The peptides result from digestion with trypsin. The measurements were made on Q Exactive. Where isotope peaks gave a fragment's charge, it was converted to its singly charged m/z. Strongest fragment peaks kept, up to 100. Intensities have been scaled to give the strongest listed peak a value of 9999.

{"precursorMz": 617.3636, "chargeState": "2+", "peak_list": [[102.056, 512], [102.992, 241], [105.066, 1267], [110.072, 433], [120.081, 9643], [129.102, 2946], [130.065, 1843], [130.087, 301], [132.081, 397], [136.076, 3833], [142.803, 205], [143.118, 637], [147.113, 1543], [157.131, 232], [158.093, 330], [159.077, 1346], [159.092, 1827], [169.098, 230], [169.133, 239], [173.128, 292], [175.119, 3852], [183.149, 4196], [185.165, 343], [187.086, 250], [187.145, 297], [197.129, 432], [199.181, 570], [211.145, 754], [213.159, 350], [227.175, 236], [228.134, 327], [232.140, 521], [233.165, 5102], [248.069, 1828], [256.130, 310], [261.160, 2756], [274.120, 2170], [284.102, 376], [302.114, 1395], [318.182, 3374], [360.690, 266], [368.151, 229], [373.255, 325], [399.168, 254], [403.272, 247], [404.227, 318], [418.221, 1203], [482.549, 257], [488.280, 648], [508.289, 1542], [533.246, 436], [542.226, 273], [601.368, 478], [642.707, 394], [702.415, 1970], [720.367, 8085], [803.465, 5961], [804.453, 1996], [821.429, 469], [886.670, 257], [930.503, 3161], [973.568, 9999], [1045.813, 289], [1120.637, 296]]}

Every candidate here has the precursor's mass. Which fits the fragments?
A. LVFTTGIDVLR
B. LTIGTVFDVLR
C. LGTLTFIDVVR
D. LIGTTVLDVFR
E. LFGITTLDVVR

Option E.

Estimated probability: 0.99
Peaks accounted for: 175.12 [y1]; 373.26 [y3]; 488.28 [y4]; 601.37 [y5]; 702.42 [y6]; 803.47 [y7]; 973.57 [y9]; 1120.64 [y10]; 261.16 [b2]; 318.18 [b3]; 158.09 [y1-NH3]; 233.17 [a2]; 120.08 [immonium F]